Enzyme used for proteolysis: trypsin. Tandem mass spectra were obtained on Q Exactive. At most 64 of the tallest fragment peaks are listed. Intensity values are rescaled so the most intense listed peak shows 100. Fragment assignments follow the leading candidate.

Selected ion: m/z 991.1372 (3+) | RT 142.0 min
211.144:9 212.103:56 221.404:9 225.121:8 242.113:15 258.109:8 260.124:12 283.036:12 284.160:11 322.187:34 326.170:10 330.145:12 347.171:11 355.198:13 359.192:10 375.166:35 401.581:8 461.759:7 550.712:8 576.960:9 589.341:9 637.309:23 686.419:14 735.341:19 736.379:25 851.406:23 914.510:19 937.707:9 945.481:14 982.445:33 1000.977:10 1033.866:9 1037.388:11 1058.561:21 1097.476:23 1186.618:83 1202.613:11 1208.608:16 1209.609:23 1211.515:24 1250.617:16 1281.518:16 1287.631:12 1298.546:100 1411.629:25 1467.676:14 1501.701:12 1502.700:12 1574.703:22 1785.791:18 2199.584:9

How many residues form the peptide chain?
Its length is 25 residues.

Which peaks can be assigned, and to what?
{"y2 +FR": 322.187, "y4 +WE": 637.309, "y5 +V": 736.379, "y6 +D": 851.406, "y7 +M": 982.445, "y8 +D": 1097.476, "y9 +N": 1211.515, "y10 +S": 1298.546, "y11 +L": 1411.629, "y12 +Y": 1574.703, "y14 +PN": 1785.791, "b7": 735.341, "b9 +PI": 945.481, "b10 +L": 1058.561, "b11 +Q": 1186.618, "y10-NH3": 1281.518, "int. PL": 211.144, "int. NP": 212.103, "int. PLD": 326.170, "int. PNY": 375.166}

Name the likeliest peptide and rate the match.
SANPLDHPILQPNYLSNDMDVWEFR - 99%

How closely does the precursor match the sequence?
The theoretical value, m/z 991.1396, yields a relative error of -2.4 ppm.

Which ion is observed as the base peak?
m/z 1298.546 represents y10, namely the last 10 residues (SNDMDVWEFR), charge 1+.

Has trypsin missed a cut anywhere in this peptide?
Missed sites: 0.